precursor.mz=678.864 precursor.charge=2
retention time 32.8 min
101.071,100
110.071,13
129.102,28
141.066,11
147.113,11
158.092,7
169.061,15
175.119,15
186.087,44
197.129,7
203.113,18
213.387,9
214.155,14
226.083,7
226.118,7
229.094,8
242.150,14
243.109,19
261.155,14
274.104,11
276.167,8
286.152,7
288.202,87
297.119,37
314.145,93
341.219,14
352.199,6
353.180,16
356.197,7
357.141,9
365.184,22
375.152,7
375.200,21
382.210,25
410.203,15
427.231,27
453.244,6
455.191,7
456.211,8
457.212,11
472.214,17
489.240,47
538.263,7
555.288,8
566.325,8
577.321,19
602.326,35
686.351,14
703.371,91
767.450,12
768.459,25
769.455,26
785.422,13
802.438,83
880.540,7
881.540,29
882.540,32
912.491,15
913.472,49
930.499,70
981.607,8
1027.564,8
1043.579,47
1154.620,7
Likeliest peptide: ANQLQVTLNNNK
Confidence: near certain
Calculated monoisotopic mass: 1355.7157 Da
Share of listed intensity explained: 68%
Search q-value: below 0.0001
Protein: Do/DeqQ family serine protease (SAMN05192540_3373, A0A1H4T644)
Position in protein: 127-138
Residues the ladder does not order: A1-N2
Fragment matches:
101.071,100 "immonium Q"
110.071,13 "n/a"
129.102,28 "y1-18"
141.066,11 "n/a"
147.113,11 "y1"
158.092,7 "a2"
169.061,15 "b2-17"
175.119,15 "n/a"
186.087,44 "b2"
197.129,7 "n/a"
203.113,18 "n/a"
213.387,9 "n/a"
214.155,14 "int QL-28"
226.083,7 "n/a"
226.118,7 "n/a"
229.094,8 "int NN"
242.150,14 "int QL"
243.109,19 "int NQ"
261.155,14 "y2"
274.104,11 "n/a"
276.167,8 "n/a"
286.152,7 "a3"
288.202,87 "n/a"
297.119,37 "b3-17"
314.145,93 "b3"
341.219,14 "int LQV"
352.199,6 "n/a"
353.180,16 "n/a"
356.197,7 "n/a"
357.141,9 "n/a"
365.184,22 "n/a"
375.152,7 "n/a"
375.200,21 "y3"
382.210,25 "n/a"
410.203,15 "b4-17"
427.231,27 "b4"
453.244,6 "n/a"
455.191,7 "n/a"
456.211,8 "n/a"
457.212,11 "n/a"
472.214,17 "y4-17"
489.240,47 "y4"
538.263,7 "b5-17"
555.288,8 "b5"
566.325,8 "n/a"
577.321,19 "y10-18^2"
602.326,35 "y5"
686.351,14 "y6-17"
703.371,91 "y6"
767.450,12 "n/a"
768.459,25 "n/a"
769.455,26 "n/a"
785.422,13 "y7-17"
802.438,83 "y7"
880.540,7 "n/a"
881.540,29 "n/a"
882.540,32 "n/a"
912.491,15 "y8-18"
913.472,49 "y8-17"
930.499,70 "y8"
981.607,8 "n/a"
1027.564,8 "n/a"
1043.579,47 "y9"
1154.620,7 "y10-17"

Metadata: organism=Maribacter sp. MAR_2009_72. Enzymatic digestion was performed using trypsin. The mass spectrometer used was Q Exactive HF, with HCD as the fragmentation method.